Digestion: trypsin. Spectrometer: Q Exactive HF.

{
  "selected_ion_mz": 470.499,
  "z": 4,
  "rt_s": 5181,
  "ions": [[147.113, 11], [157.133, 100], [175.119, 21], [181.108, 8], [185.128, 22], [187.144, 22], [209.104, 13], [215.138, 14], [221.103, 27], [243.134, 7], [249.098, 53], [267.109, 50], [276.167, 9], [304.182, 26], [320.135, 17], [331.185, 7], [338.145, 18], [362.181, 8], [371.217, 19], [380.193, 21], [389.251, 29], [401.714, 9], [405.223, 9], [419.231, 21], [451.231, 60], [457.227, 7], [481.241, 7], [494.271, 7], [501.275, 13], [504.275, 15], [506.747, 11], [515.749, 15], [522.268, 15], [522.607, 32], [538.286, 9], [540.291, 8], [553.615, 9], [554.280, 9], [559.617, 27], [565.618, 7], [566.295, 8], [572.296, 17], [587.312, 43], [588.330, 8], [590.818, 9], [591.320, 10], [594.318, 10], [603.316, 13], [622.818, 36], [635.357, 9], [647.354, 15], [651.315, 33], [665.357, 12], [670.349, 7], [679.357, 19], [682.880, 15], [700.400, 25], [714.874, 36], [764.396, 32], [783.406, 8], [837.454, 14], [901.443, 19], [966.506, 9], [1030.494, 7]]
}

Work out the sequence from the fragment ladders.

The neutral mass is 1877.967 Da for the 4+ precursor at m/z 470.499.

From a start of water plus a proton (19.018), the y ions read from the C-terminal end:
y1 175.119: +156.101 = R
y2 276.167: +101.048 = T
y3 389.251: +113.084 = L/I
y4 504.275: +115.024 = D
y5 651.315: +147.040 = M(+15.99)
y6 764.396: +113.081 = L/I
y7 901.443: +137.047 = H
y8 1030.494: +129.051 = E
From the last y ion to the whole peptide (MH+): 848.48 = a gap, not read here

Here is the b series, read from the N-terminus and starting from a proton (1.007):
b2 185.128: +184.121 = a gap that could be A + L/I
b4 451.231: +266.103 = a gap that could be E + H
b5 522.268: +71.037 = A
b6 635.357: +113.089 = L/I

Across the two ladders, b 635.357 to the complement of y 1030.494: 214.13 = a gap that could be L/I + T

Partial sequence: <gap 184.121><gap 266.103>AL<gap 214.13>EHLM[Oxidation]DLTR. L = Leu or Ile.

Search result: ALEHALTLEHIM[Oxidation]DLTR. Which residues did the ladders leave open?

The gap of 184.121 is AL, calculated 184.121.
The gap of 266.103 is EH, calculated 266.102.
The gap of 214.13 is TL, calculated 214.132.
The peptide's calculated mass is 1877.967 Da.

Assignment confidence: 0.99
Fragment ions:
  157.133 a2
  175.119 y1
  181.108 HA-CO internal
  185.128 b2
  187.144 LT-CO internal
  209.104 HA internal
  215.138 LT internal
  243.134 LE internal
  249.098 EH-H2O internal
  267.109 EH internal
  276.167 y2
  320.135 EHA-H2O internal
  338.145 EHA internal
  362.181 LEH-H2O internal
  380.193 LEH internal
  389.251 y3
  451.231 b4
  481.241 TLEH internal
  494.271 a5
  504.275 y4
  506.747 y8-H2O++
  515.749 y8++
  522.268 b5
  522.607 y13+++
  540.291 y9-CH4SO++
  565.618 y14+++
  572.296 y9++
  587.312 y5-CH4SO
  590.818 y10-CH4SO++
  591.320 y10-CH4SO++ isotope
  603.316 y15+++
  622.818 y10++
  635.357 b6
  651.315 y5
  670.349 y11-H2O++
  679.357 y11++
  682.880 y12-CH4SO++
  700.400 y6-CH4SO
  714.874 y12++
  764.396 y6
  783.406 y13++
  837.454 y7-CH4SO
  901.443 y7
  1030.494 y8